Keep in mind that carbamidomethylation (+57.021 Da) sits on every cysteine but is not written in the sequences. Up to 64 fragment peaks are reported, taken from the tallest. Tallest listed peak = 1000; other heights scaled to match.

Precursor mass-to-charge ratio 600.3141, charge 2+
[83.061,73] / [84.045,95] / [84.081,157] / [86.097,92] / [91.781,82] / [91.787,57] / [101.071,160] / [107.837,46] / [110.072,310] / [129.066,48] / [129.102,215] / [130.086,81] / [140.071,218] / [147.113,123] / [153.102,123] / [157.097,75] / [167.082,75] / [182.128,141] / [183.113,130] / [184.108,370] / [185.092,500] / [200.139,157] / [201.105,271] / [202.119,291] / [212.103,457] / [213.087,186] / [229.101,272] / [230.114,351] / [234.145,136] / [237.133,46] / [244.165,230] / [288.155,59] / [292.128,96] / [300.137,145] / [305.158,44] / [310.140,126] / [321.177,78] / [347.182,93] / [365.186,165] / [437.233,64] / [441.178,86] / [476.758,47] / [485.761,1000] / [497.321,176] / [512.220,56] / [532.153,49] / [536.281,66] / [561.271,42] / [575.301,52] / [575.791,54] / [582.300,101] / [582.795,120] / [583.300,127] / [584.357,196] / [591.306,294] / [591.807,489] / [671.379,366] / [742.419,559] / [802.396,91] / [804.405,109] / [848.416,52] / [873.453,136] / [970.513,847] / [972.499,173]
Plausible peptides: {"QTPMASSPRPK": "99%"}
Modifications: none; Theoretical neutral mass: 1198.6128 Da; Protein: Heterochromatin protein 1-binding protein 3 (Hp1bp3, Q3TEA8); Residues whose order the peaks leave open: P8-R9
Explained peaks:
[83.061,73] none / [84.045,95] Imm-Q-NH3 / [84.081,157] Imm-K-NH3 / [86.097,92] none / [91.781,82] none / [91.787,57] none / [101.071,160] a1 / [107.837,46] none / [110.072,310] none / [129.066,48] none / [129.102,215] y1-H2O / [130.086,81] y1-NH3 / [140.071,218] none / [147.113,123] y1 / [153.102,123] none / [157.097,75] int. SP-CO / [167.082,75] int. SP-H2O / [182.128,141] none / [183.113,130] none / [184.108,370] none / [185.092,500] int. SP / [200.139,157] none / [201.105,271] int. PM-CO / [202.119,291] a2 / [212.103,457] b2-H2O / [213.087,186] b2-NH3 / [229.101,272] int. PM / [230.114,351] b2 / [234.145,136] none / [237.133,46] none / [244.165,230] y2 / [288.155,59] none / [292.128,96] none / [300.137,145] int. PMA / [305.158,44] none / [310.140,126] b3-NH3 / [321.177,78] none / [347.182,93] none / [365.186,165] none / [437.233,64] y8²⁺ / [441.178,86] b4-NH3 / [476.758,47] y9-H2O²⁺ / [485.761,1000] y9²⁺ / [497.321,176] y4 / [512.220,56] b5-NH3 / [532.153,49] none / [536.281,66] y10²⁺ / [561.271,42] none / [575.301,52] none / [575.791,54] none / [582.300,101] none / [582.795,120] none / [583.300,127] none / [584.357,196] y5 / [591.306,294] p-H2O²⁺ / [591.807,489] p-NH3²⁺ / [671.379,366] y6 / [742.419,559] y7 / [802.396,91] none / [804.405,109] none / [848.416,52] none / [873.453,136] y8 / [970.513,847] y9 / [972.499,173] none

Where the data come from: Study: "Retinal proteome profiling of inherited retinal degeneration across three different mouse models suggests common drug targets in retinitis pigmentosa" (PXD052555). The biological material was derived from Mus musculus. Conditions of this sample: material: retina; genotype: wild type; health: healthy; time: postnatal day 38; setting: dark rearing to postnatal day 28, then cyclic light rearing for 9 days; sex: female. Proteolytic enzyme: trypsin. How were the spectra acquired? On Q Exactive, using HCD.